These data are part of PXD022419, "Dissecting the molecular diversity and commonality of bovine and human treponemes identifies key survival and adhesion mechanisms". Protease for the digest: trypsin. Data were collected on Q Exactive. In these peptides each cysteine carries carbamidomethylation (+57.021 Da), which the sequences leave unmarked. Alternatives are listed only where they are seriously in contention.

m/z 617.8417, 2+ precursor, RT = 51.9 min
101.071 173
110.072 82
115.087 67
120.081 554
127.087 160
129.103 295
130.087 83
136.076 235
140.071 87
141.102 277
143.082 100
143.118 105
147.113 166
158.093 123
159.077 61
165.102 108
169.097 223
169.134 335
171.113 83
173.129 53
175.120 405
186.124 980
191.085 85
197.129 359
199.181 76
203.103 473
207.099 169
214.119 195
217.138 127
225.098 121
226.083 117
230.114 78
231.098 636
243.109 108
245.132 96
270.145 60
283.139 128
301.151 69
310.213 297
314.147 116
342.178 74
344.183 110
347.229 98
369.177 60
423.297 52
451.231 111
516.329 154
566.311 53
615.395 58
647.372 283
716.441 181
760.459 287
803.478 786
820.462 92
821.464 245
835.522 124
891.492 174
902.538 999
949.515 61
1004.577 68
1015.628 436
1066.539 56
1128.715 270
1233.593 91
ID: TEIMLSAAASLK
Match confidence: very high
Alternatives: n/a
Error: +4.0 ppm
Bond coverage: 6 of 11
Source protein: Molybdate ABC transporter, periplasmic molybdate-binding protein (HMPREF9195_00632, A0AA87TFT7)
Labelled peaks:
ion	m/z
y1-H2O	129.103
y1-NH3	130.087
y1	147.113
a2	203.103
b2	231.098
b3	344.183
y3	347.229
y7	647.372
y8	760.459
y9	891.492
y10	1004.577
Probably co-isolated: NVQNAPVLIVSTVVNKR, 3+, precursor 617.70. Ions: y1 175.120, b2 214.119, b3 342.178, y4 516.329, y5 615.395, y6 716.441, y7 803.478, y8 902.538, y9 1015.628, y10 1128.715